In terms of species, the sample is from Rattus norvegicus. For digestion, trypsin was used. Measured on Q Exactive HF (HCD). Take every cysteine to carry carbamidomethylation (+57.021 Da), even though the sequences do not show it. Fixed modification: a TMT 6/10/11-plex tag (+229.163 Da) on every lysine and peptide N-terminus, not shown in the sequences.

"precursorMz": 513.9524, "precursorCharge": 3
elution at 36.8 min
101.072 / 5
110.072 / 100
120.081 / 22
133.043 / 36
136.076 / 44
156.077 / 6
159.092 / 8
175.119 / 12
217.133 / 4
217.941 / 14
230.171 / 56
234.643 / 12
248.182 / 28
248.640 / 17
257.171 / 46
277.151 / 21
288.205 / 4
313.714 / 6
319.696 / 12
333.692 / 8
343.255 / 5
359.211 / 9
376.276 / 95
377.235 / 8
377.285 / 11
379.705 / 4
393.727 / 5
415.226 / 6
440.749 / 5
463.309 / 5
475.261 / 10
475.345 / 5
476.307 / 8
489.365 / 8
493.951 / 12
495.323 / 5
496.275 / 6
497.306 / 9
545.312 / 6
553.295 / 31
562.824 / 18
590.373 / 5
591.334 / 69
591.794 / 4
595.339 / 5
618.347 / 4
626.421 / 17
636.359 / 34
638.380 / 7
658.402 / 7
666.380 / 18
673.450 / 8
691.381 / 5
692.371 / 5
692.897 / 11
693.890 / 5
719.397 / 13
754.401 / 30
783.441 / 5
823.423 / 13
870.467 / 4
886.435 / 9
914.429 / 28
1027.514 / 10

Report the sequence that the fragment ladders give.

For the precursor at m/z 513.9524 in charge state 3+, the neutral mass is 1538.835 Da.

We read the b series from the N-terminus, starting from a proton (1.007):
b1 377.235: +376.228 = F with the terminal +229.16
b2 476.307: +99.072 = V
b3 591.334: +115.027 = D
b4 754.401: +163.067 = Y
b5 914.429: +160.028 = C(+57.02)
b6 1027.514: +113.085 = L/I
MH+ - H2O - last b ion: 494.32 = a gap that may be H + K(+229.16) (this step gives no order)

From these steps alone: FVDYCL[gap 494.32]. L is written for L/I.

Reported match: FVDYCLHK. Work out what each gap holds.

- HK(+229.16): calculated 494.317, observed 494.32
The whole peptide comes to 1538.832 Da, against 1538.835 measured.

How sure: 99%
Fragment assignments:
376.28	y1
257.17	y2^2+
626.42	y3
313.71	y3^2+
393.73	y4^2+
475.26	y5^2+
377.24	b1
476.31	b2
591.33	b3
754.40	b4
914.43	b5
1027.51	b6
495.32	y2-18
886.44	a5
110.07	imm H
120.08	imm F
133.04	imm C(cam)
136.08	imm Y
230.17	tag ion